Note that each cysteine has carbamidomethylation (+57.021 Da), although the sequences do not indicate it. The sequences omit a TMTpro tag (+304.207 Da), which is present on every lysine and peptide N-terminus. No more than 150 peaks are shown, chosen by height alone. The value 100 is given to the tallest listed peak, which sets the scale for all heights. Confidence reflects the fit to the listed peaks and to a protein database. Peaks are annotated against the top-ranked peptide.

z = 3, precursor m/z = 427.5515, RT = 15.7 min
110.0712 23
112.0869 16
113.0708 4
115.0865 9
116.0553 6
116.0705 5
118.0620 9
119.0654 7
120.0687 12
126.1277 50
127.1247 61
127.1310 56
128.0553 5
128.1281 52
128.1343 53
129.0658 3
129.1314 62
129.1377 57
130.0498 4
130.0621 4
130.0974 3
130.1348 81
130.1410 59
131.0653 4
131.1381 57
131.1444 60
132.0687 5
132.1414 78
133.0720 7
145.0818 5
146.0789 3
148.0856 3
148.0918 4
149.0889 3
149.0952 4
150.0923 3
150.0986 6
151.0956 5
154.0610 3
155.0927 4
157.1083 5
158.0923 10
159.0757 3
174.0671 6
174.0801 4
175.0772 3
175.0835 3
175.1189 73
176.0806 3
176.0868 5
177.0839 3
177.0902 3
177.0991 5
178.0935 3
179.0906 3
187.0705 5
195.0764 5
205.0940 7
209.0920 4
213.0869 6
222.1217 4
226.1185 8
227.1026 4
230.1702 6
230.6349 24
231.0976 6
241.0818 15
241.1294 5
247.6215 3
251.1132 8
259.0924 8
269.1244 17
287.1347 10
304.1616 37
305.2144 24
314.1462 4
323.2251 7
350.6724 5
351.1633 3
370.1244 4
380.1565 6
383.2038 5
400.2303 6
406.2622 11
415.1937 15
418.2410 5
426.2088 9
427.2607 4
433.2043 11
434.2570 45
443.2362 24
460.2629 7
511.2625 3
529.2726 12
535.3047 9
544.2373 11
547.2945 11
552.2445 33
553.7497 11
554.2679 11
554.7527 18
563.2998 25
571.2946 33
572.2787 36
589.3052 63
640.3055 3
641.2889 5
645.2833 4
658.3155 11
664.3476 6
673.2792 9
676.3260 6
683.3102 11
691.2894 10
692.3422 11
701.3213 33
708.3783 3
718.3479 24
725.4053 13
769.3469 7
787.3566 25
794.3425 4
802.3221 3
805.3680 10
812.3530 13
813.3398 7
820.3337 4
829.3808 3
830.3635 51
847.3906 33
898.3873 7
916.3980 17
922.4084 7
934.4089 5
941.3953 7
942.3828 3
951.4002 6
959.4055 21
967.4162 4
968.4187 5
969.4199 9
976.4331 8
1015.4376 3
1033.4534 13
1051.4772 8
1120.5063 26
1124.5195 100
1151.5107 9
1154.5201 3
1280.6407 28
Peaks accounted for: 112.0869: imm R-NH3, 126.1277: reporter ion, 127.1247: reporter ion, 127.1310: reporter ion, 128.1281: reporter ion, 128.1343: reporter ion, 129.1314: reporter ion, 129.1377: reporter ion, 130.1348: reporter ion, 130.1410: reporter ion, 131.1381: reporter ion, 131.1444: reporter ion, 132.1414: reporter ion, 157.1083: y1-H2O, 158.0923: y1-NH3, 175.1189: y1, 222.1217: y3-NH3(2+), 230.6349: y3(2+), 231.0976: int(EE-CO), 241.0818: int(EE-H2O), 259.0924: int(EE), 287.1347: y2-NH3, 304.1616: y2, 305.2144: cleaved tag, 350.6724: y5-H2O(2+), 351.1633: y5-NH3(2+), 406.2622: a1, 415.1937: y6-H2O(2+), 434.2570: b1, 443.2362: y3-NH3, 460.2629: y3, 535.3047: a2, 544.2373: int(EEER), 563.2998: b2, 571.2946: y4-H2O, 572.2787: y4-NH3, 589.3052: y4, 664.3476: a3, 692.3422: b3, 701.3213: y5-NH3, 718.3479: y5, 829.3808: y6-H2O, 830.3635: y6-NH3, 847.3906: y6, 1280.6407: precursor
Candidate peptides:
* EEEERER: firm
Modifications: only the fixed ones | Chemical formula: C45[13C]7H86N14[15N]2O21 | Matched intensity: 63% | Backbone bonds with an ion: 6 of 6 | Precursor neutral mass: 1279.633 Da | Order not fixed by the main ion series: none

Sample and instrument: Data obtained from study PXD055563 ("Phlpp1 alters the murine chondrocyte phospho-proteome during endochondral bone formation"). The biological source of the sample is Mus musculus. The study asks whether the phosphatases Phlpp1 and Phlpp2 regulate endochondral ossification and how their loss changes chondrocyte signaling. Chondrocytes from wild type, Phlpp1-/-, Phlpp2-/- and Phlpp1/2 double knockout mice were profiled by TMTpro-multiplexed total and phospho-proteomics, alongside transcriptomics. Conditions of this sample: material: chondrocytes; extract: total protein (unenriched); fraction: 07. enzyme=trypsin. Instrument | Orbitrap Fusion Lumos.